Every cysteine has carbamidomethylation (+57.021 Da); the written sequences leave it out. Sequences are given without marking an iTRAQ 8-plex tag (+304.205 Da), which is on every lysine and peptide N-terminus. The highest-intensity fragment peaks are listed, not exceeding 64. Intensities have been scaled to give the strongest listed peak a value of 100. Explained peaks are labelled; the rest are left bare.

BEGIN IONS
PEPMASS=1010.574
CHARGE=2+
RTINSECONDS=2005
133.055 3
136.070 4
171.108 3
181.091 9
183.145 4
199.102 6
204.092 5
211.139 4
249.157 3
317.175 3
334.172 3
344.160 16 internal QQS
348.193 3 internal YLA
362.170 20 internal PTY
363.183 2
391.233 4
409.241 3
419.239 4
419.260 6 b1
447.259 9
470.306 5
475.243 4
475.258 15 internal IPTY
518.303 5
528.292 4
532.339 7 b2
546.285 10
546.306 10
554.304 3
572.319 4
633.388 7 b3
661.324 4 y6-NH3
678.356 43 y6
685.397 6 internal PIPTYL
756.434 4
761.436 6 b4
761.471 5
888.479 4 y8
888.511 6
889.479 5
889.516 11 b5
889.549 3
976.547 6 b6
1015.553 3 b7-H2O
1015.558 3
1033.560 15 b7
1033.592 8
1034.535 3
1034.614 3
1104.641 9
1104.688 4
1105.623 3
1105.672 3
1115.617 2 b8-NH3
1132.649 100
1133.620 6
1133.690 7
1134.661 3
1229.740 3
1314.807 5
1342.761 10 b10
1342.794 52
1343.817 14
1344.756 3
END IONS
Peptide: NLTQQSGVPIPTYLAN
Assignment confidence: almost certain
Mods: only the fixed ones
Calculated mass: 2019.0944 Da
Share of listed intensity explained: 34%
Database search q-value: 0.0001
Precursor neutral mass: 2019.133 Da
Residues whose order the peaks leave open: P9-I10, P11-N16

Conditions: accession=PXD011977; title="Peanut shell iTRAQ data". The analysed material came from Arachis hypogaea. The digesting enzyme was trypsin. The instrument was TripleTOF 5600.